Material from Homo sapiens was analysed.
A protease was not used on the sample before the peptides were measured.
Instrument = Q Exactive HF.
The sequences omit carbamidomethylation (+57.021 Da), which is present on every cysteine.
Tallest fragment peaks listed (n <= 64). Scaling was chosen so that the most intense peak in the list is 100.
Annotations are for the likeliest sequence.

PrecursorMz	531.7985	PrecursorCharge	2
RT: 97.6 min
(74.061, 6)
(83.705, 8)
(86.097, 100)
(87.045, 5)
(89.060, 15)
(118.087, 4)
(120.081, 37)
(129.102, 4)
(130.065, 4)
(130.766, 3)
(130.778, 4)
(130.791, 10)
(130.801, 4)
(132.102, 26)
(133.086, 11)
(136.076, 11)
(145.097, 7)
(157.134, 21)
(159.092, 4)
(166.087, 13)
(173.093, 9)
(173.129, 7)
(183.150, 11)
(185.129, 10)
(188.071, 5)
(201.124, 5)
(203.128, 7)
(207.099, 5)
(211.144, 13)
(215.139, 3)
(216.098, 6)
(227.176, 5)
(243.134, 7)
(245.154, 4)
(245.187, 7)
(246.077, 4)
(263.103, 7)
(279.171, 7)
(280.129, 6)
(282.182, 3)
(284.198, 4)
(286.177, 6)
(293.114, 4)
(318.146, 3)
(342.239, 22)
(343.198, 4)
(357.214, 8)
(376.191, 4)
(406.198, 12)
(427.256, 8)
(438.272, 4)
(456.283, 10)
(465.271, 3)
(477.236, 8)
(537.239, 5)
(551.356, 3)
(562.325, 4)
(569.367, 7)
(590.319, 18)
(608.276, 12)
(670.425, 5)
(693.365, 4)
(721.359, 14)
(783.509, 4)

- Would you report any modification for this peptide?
  None.

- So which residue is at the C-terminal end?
  L/I (leucine or isoleucine).

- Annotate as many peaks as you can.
  132.102 -> y1 | 245.187 -> y2 | 342.239 -> y3 | 185.129 -> b2 | 427.256 -> b4 | 590.319 -> b5 | 721.359 -> b6 | 227.176 -> y2-H2O | 157.134 -> a2 | 562.325 -> a5 | 693.365 -> a6 | 406.198 -> IEY internal | 537.239 -> IEYM internal | 86.097 -> imm(L/I) | 136.076 -> imm(Y)

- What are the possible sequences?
  AIIEYMPLL
Assignment confidence: 99%